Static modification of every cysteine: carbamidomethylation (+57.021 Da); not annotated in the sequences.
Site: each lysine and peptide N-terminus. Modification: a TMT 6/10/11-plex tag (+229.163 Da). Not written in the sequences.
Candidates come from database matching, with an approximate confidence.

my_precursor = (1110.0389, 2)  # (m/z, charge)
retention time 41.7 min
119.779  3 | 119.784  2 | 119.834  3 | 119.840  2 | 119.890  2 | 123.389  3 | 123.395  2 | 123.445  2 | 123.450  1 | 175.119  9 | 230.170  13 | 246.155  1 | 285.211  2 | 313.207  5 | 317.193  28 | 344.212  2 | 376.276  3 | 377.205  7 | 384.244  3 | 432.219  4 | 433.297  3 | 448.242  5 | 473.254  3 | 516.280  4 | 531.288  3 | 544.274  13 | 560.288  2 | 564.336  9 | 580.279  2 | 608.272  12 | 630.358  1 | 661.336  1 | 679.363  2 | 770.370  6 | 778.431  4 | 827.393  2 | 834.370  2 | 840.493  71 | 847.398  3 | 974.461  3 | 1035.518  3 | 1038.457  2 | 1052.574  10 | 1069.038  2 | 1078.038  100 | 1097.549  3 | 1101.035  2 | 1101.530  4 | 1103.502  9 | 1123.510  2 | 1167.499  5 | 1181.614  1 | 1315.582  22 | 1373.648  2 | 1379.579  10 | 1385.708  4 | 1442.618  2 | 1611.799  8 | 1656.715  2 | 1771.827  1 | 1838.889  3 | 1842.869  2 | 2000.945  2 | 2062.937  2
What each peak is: {"y1": 175.12, "y2": 246.16, "y3": 317.19, "y4": 432.22, "y5": 531.29, "y6": 630.36, "y8": 840.49, "y10": 1052.57, "y11": 1181.61, "y13": 1385.71, "y15": 1611.80, "y16": 1771.83, "y17": 1842.87, "b1": 377.21, "b2": 448.24, "b3": 608.27, "b5": 834.37, "b7": 1038.46, "b8": 1167.50, "b10": 1379.58, "b2-CH4SO": 384.24, "b3-CH4SO": 544.27, "b5-CH4SO": 770.37, "b6-CH4SO": 827.39, "b7-CH4SO": 974.46, "b8-CH4SO": 1103.50, "b10-CH4SO": 1315.58, "b15-CH4SO": 1838.89, "a3": 580.28, "precursor-CH4SO^2": 1078.04, "precursor-H2O^2": 1101.04, "precursor-NH3^2": 1101.53, "intact tag": 230.17}
Putative IDs:
1. M[+15.9949]ACPEGFEPDPLVVDAAR: very strong, 99%
PTMs: oxidation on M1; Precursor mass error: +1.4 ppm; Matched intensity: 82%; Residues whose order the peaks leave open: P4-E5, G6-F7, P9-D10, P11-L12

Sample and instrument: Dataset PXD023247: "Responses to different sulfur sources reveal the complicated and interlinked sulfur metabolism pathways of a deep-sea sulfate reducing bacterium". Source species: Oceanidesulfovibrio marinus. Proteins were digested with trypsin. Mass spectrometer: Q Exactive Plus. Fragmentation method: HCD.